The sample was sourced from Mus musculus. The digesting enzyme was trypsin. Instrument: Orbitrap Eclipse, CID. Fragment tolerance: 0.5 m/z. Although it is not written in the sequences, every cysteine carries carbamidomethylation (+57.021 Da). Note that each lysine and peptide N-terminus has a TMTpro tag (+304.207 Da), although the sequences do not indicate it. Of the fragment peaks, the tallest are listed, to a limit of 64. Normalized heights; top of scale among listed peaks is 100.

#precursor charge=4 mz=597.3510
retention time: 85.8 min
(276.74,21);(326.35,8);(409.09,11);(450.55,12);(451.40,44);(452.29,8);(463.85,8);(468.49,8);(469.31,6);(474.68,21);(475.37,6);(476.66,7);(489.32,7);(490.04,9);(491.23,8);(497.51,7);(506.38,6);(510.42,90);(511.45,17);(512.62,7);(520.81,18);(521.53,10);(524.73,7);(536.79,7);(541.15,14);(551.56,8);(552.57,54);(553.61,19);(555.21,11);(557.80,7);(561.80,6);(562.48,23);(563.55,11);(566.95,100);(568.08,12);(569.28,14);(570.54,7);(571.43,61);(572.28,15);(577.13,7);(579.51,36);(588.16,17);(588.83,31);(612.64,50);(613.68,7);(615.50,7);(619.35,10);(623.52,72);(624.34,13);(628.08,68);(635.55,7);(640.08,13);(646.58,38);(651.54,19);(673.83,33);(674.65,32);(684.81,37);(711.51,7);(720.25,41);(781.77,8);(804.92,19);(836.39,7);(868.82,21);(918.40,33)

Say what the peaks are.
451.40  y1
552.57  y2
276.74  y2++
651.54  y3
326.35  y3++
463.85  y5++
571.43  y7++
628.08  y8++
684.81  y9++
720.25  y10++
510.42  b8++
566.95  b9++
623.52  b10++
673.83  b11++
868.82  b14++
918.40  b15++
804.92  y12++ or b13++
452.29  y1 isotope
553.61  y2 isotope

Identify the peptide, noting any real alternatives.
  TAVDSGIALLTNFQVTK - 0.99

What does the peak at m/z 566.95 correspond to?
The peak at m/z 566.95 comes from b9++, that is, the first 9 residues (TAVDSGIAL), charge 2+.